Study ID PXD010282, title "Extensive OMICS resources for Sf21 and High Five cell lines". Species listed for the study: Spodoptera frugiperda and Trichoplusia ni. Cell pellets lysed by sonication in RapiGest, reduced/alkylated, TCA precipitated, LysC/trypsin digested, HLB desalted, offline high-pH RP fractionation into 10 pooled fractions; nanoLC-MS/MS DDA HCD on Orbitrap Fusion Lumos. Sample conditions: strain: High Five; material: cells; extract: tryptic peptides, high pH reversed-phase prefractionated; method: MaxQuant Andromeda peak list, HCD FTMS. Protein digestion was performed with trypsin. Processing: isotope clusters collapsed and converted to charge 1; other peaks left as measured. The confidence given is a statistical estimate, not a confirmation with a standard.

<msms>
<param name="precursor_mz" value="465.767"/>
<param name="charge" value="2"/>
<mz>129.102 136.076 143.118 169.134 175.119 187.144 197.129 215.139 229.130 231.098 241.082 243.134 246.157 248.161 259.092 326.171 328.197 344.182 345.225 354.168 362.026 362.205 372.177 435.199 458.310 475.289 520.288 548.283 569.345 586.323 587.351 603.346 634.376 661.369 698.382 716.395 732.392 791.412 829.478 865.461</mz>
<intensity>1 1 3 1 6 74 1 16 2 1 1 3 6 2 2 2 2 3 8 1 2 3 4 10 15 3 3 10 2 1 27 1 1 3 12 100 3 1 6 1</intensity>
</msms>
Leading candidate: TLEELVAR
Estimated confidence: 0.99
Other contenders: none found
Mods: none | Chemical formula: C40H71N11O14 | Matched intensity: 85% | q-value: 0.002 | Stretches of unproven order: none
Ions assigned: 175.119 is y1, 246.157 is y2, 345.225 is y3, 458.310 is y4, 587.351 is y5, 716.395 is y6, 829.478 is y7, 215.139 is b2, 344.182 is b3, 229.130 is y2-NH3, 328.197 is y3-NH3, 569.345 is y5-H2O, 698.382 is y6-H2O, 197.129 is b2-H2O, 326.171 is b3-H2O, 187.144 is a2, 231.098 is int EE-CO, 241.082 is int EE-H2O, 243.134 is int LE, 259.092 is int EE, 354.168 is int LEE-H2O, 372.177 is int LEE